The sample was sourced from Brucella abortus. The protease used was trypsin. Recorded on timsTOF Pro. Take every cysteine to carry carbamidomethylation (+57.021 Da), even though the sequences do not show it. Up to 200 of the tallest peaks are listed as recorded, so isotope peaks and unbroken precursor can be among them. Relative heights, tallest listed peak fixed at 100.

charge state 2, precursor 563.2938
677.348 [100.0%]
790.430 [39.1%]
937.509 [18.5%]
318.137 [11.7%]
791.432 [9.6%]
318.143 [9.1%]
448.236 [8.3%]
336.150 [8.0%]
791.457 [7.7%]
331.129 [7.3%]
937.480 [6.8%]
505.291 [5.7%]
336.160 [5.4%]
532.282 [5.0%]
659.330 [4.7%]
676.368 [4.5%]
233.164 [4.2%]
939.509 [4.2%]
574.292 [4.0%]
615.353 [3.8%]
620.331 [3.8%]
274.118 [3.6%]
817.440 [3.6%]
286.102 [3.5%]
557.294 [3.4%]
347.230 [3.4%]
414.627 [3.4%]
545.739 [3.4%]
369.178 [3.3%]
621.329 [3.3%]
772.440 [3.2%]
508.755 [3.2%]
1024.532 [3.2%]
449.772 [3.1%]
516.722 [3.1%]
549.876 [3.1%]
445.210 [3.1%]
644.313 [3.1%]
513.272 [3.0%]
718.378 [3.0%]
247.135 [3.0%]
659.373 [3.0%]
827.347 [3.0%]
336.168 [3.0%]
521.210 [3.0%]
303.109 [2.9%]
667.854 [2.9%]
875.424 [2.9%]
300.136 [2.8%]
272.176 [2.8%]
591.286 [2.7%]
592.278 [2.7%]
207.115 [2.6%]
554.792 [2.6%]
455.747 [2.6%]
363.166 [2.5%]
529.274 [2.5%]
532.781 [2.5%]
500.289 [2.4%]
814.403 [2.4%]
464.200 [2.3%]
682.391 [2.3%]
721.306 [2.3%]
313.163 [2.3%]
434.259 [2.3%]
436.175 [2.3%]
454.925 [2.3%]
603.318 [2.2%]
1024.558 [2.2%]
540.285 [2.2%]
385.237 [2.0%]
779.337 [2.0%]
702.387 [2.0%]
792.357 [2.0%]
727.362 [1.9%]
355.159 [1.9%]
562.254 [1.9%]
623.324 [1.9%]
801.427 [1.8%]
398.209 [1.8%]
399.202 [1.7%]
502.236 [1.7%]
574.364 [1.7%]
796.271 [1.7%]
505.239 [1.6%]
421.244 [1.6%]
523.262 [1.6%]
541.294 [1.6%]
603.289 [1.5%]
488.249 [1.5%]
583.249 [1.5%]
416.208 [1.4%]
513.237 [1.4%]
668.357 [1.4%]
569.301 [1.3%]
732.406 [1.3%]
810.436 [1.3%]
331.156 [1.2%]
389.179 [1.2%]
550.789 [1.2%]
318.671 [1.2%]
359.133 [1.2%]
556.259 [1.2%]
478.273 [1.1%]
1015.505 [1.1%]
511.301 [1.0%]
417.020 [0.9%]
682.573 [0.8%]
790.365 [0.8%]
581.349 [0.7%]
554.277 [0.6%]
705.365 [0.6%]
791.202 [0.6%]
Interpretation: TSFIGDASLSK
Certainty: 0.99
Mods: none
Chemical formula: C49H80N12O18
Error: +1.5 ppm
Share of listed intensity explained: 45%
Peak identities:
318.143,b3-H2O
336.160,b3
347.230,y3
434.259,y4
488.249,b5-H2O
505.291,y5
554.792,p-NH3^2+
603.289,b6-H2O
620.331,y6
659.330,y7-H2O
677.348,y7
790.430,y8
791.432,y8 13C
937.509,y9
1024.532,y10